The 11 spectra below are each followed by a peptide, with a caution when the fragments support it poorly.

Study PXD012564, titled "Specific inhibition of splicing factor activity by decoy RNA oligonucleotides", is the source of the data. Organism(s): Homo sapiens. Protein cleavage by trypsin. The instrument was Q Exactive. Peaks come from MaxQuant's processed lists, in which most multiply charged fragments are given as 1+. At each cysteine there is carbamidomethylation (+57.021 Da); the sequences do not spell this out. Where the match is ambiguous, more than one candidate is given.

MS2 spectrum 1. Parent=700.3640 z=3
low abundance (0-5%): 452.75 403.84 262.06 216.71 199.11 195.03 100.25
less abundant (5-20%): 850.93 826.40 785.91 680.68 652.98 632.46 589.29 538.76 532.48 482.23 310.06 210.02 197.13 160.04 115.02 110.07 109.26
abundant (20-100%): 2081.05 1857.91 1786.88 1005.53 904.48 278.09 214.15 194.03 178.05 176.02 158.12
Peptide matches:
- QLASEDISHITPTQGFNIK | 90%
Identified fragments: 904.48 = y8, 452.75 = y8²⁺, 1005.53 = y9, 785.91 = y14²⁺, 1786.88 = y16, 1857.91 = y17, 826.40 = b8-H2O, 482.23 = b9-H2O²⁺, 589.29 = b11-H2O²⁺, 214.15 = a2, 110.07 = immonium H

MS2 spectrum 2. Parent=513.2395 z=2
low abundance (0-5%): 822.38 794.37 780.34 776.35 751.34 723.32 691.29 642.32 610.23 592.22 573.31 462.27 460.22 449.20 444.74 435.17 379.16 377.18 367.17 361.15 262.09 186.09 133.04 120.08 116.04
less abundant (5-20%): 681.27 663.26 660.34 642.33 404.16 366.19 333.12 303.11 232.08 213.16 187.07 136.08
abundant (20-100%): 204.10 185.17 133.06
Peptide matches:
- LVCSDFER | 85%
Identified fragments: 213.16 = b2, 460.22 = b4, 185.17 = a2, 120.08 = immonium F, 133.04 = immonium C(cam)

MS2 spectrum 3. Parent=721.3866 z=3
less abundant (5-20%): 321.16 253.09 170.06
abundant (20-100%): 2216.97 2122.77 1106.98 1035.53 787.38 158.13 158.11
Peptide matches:
- TKESGVGQININDNYLVGLK | 60%
Identified fragments: 1035.53 = y9, 787.38 = b8

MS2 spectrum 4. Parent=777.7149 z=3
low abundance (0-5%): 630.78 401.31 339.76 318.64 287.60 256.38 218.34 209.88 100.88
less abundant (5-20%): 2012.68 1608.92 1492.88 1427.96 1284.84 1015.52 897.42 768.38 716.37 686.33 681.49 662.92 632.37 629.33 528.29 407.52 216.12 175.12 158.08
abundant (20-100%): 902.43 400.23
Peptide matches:
- ENLTDLVVDTDTLGESTQPQR | 90%
Identified fragments: 175.12 = y1, 400.23 = y3, 528.29 = y4, 629.33 = y5, 716.37 = y6, 902.43 = y8, 1015.52 = y9, 686.33 = b6, 768.38 = b7-NH3

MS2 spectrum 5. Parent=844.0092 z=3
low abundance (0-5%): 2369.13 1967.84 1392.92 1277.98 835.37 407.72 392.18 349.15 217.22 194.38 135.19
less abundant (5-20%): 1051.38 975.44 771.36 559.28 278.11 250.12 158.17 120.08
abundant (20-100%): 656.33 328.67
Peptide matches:
- NYAGEEEEEGSGSSEGFDPPATDR | 90%
Identified fragments: 559.28 = y5, 656.33 = y6, 328.67 = y6²⁺, 771.36 = y7, 975.44 = y9, 278.11 = b2, 349.15 = b3, 1051.38 = b9, 250.12 = a2, 120.08 = immonium F

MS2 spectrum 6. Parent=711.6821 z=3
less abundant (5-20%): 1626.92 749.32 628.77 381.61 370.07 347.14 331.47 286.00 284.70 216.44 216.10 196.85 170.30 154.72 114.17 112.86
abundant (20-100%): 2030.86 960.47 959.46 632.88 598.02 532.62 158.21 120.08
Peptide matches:
- TNMLLQLDGSTPICEDIGR | 60%
Identified fragments: 749.32 = y6, 959.46 = y8, 216.10 = b2, 347.14 = b3

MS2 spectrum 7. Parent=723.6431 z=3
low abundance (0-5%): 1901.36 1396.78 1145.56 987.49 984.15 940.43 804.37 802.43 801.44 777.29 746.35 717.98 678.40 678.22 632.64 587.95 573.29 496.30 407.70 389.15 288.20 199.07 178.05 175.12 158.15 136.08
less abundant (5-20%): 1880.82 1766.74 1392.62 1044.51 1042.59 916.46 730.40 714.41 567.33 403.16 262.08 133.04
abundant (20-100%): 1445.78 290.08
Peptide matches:
- CELCDVSCTGADAYAAHIR | 99%
Identified fragments: 175.12 = y1, 288.20 = y2, 496.30 = y4, 567.33 = y5, 730.40 = y6, 801.44 = y7, 916.46 = y8, 987.49 = y9, 1044.51 = y10, 1145.56 = y11, 573.29 = y11²⁺, 1392.62 = y13, 746.35 = y14²⁺, 1766.74 = y16, 940.43 = y17²⁺, 290.08 = b2, 403.16 = b3, 678.22 = b5, 777.29 = b6, 133.04 = a1, 262.08 = a2, 717.98 = precursor-NH3³⁺, 389.15 = LCD internal, 136.08 = immonium Y

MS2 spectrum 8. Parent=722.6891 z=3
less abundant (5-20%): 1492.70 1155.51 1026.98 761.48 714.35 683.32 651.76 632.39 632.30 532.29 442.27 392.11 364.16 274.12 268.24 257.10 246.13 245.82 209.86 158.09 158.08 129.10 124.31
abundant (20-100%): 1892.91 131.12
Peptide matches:
- LCSISLSHINAYACLVCGK | 90%
Identified fragments: 364.16 = y3, 1155.51 = y10, 1492.70 = y13, 1892.91 = y17, 1026.98 = y18²⁺, 274.12 = b2, 246.13 = a2

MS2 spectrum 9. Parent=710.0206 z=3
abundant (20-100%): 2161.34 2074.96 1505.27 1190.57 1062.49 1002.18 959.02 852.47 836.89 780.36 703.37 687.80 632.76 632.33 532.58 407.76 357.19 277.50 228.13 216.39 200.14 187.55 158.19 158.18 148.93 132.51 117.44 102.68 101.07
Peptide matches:
- VWAVLPSSPEACGAASLQER | 90%
Identified fragments: 632.33 = y5, 703.37 = y6, 1062.49 = y10, 780.36 = y15²⁺, 836.89 = y16²⁺, 357.19 = b3, 101.07 = immonium Q

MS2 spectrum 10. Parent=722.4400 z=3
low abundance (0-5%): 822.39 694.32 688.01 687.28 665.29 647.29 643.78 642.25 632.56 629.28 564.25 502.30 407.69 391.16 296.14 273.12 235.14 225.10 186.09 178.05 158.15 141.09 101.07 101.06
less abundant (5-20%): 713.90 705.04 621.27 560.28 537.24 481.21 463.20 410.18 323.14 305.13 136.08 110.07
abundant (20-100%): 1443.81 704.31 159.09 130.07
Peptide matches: unidentified

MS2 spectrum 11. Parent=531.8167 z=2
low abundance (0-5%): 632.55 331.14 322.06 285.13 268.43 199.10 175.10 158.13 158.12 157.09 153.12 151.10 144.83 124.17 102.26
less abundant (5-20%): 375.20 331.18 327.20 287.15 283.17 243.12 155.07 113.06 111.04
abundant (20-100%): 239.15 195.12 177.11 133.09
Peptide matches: unassigned